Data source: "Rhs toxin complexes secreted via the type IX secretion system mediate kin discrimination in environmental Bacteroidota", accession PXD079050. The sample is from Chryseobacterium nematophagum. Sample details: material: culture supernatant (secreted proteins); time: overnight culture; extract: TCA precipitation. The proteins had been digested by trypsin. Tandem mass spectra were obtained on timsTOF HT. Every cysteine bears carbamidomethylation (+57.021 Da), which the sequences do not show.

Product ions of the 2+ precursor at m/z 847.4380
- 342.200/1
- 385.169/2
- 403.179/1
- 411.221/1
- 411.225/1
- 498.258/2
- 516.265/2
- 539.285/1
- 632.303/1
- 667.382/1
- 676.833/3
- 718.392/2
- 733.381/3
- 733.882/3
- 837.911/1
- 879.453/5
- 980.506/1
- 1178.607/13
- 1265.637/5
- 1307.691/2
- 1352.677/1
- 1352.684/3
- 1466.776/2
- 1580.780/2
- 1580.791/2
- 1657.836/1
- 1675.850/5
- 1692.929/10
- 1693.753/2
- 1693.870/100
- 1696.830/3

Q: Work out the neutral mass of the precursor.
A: From (m/z − 1.00728) × 2 we get 1692.861 Da.

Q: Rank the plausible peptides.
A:
#1 LDISSPTTPDKYQTK (prob. 99%)

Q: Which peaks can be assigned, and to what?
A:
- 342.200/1 [b3]
- 385.169/2 [unknown]
- 403.179/1 [unknown]
- 411.221/1 [unknown]
- 411.225/1 [b4-H2O]
- 498.258/2 [b5-H2O]
- 516.265/2 [b5]
- 539.285/1 [y4]
- 632.303/1 [int(PDKYQ)]
- 667.382/1 [y5]
- 676.833/3 [y12²⁺]
- 718.392/2 [unknown]
- 733.381/3 [y13²⁺]
- 733.882/3 [y13²⁺ isotope]
- 837.911/1 [unknown]
- 879.453/5 [y7]
- 980.506/1 [y8]
- 1178.607/13 [y10]
- 1265.637/5 [y11]
- 1307.691/2 [unknown]
- 1352.677/1 [y12]
- 1352.684/3 [unknown]
- 1466.776/2 [unknown]
- 1580.780/2 [y14]
- 1580.791/2 [unknown]
- 1657.836/1 [unknown]
- 1675.850/5 [unknown]
- 1692.929/10 [unknown]
- 1693.753/2 [unknown]
- 1693.870/100 [prec]
- 1696.830/3 [unknown]

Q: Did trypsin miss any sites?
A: Missed cleavages: 1; C-terminal to K11.

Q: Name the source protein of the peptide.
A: Sulfatase (D1632_07005, A0A3M7LBF3), residues 24 to 38.

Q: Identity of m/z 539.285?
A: The ion at m/z 539.285 is y4, corresponding to the last 4 residues (YQTK), charge 1+.

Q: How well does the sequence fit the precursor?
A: Theory gives m/z 847.4358; the error is then +2.6 ppm.